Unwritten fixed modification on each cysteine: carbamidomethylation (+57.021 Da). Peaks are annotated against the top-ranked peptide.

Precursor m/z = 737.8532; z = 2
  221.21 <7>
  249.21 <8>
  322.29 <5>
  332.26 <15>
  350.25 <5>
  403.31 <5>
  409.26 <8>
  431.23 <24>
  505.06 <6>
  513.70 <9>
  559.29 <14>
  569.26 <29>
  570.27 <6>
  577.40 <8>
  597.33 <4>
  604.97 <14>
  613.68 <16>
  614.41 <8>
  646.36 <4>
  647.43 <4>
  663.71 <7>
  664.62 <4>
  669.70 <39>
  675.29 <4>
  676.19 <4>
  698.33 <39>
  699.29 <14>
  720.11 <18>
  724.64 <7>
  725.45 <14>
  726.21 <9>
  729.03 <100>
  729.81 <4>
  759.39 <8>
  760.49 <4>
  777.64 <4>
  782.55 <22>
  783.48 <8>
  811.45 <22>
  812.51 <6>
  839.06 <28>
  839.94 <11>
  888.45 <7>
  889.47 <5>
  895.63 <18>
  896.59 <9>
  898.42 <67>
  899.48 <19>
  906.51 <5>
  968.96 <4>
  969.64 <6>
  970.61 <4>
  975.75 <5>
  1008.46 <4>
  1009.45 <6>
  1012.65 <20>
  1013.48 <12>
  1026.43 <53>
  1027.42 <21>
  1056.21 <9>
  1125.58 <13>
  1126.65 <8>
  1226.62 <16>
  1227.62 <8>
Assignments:
729.03 → prec-H2O 2+
898.42 → y7
1026.43 → y8
698.33 → y5
569.26 → y4
431.23 → b4-H2O
811.45 → y6
1027.42 → y8 isotope
899.48 → y7 isotope
1226.62 → y10
332.26 → b3-H2O
699.29 → y5 isotope
604.97 → y10-H2O 2+
559.29 → b5-H2O
1125.58 → y9
513.70 → y8 2+
409.26 → y3
1227.62 → y10 isotope
249.21 → b2
759.39 → b7-H2O
577.40 → b5
1126.65 → y9 isotope
888.45 → b8-H2O
221.21 → a2
570.27 → y4 isotope
812.51 → y6 isotope
1009.45 → y8-NH3
350.25 → b3
906.51 → b8
647.43 → b6-NH3
646.36 → b6-H2O
1008.46 → y8-H2O
Leading candidate: TFTVQSLECSFR, 99%
Modifications: only the fixed ones
Chemical formula: C64H99N17O21S
Measured neutral mass: 1473.692 Da

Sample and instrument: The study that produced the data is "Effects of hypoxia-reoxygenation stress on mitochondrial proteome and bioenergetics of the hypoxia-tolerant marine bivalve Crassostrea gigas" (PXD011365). Sampled organism(s): Magallana gigas. Conditions of this sample: material: gill mitochondria; extract: phosphoprotein-enriched mitochondrial proteins. Proteins were cut into peptides with trypsin. Fragments were measured at unit resolution, so match them within 0.5 m/z.